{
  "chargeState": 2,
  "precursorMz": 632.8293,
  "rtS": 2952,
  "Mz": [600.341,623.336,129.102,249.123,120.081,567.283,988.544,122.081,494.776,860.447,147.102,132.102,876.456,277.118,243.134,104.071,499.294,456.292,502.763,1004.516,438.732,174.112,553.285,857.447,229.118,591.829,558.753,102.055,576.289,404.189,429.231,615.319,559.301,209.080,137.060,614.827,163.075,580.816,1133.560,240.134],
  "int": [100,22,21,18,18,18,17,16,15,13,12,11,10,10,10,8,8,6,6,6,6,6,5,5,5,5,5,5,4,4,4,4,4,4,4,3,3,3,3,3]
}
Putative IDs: {"FEKSRLDQEL": "99%"}
Modifications: none
Formula: C55H89N15O19
Intensity explained: 39%
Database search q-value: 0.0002
Protein match: Small ribosomal subunit protein uS4 (RPS9, P46781)
Location: 20-29
Taxon: Homo sapiens
Measured neutral mass: 1263.644 Da
Order not shown by the fragments: S4-D7
Peak identities:
102.055: E immonium
120.081: F immonium
132.102: y1
243.134: y2-H2O
249.123: a2
277.118: b2
438.732: b7++
494.776: y8++
502.763: b8++
559.301: y9++
567.283: b9++
860.447: y7
876.456: b7
988.544: y8
1004.516: b8
1133.560: b9

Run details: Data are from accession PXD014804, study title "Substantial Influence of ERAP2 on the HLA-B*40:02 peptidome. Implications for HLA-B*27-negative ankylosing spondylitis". Sample organism: Homo sapiens. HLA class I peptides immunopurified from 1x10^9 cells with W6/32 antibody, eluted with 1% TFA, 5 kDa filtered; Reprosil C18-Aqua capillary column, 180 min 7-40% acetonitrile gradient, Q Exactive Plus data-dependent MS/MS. Sample conditions: strain: HMy2.C1R transfected with HLA-B*40:02; material: B lymphoblastoid cells; extract: HLA class I-bound peptides (W6/32 immunoaffinity, acid elution). A protease was not used on the sample before the peptides were measured. The fragmentation method was HCD.